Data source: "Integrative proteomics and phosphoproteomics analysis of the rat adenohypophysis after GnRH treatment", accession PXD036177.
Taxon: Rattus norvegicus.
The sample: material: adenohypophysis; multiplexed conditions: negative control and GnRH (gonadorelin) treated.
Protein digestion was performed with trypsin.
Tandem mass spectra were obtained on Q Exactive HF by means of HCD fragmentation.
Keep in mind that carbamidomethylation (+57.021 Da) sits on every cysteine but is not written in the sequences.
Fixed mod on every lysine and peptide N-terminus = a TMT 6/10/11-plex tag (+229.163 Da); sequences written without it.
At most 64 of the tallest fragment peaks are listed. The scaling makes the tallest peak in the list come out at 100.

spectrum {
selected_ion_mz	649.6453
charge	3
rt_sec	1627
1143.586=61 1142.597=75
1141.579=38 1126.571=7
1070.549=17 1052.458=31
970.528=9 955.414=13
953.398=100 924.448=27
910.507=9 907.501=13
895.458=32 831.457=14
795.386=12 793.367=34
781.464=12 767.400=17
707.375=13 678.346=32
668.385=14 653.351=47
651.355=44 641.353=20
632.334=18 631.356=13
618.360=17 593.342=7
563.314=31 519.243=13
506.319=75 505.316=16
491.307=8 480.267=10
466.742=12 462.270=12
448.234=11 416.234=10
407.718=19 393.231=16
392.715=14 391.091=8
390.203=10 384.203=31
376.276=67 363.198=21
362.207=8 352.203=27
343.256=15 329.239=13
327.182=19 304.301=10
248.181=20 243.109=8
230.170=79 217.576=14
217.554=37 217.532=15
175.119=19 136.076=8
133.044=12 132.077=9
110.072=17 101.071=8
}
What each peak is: {"Imm-Q": 101.07, "Imm-C(cam)": 133.04, "Imm-Y": 136.08, "y1": 175.12, "intact tag": 230.17, "b1": 343.26, "y3": 363.20, "internal-CDD": 391.09, "y4": 462.27, "b2": 506.32, "y5": 563.31, "b3": 653.35, "y6": 678.35, "b4": 767.40, "y7": 793.37, "b5-CH4SO": 831.46, "b5": 895.46, "y8": 953.40, "y9": 1052.46}
Top hit: IYM(ox)NQVCDDTVTSR
Confidence: very strong, 99%
Next best: none close
Precursor mass error: +3.3 ppm
Matched intensity: 41%
Bond coverage: 12 of 13
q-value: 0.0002
Residues the ladder does not order: T12-S13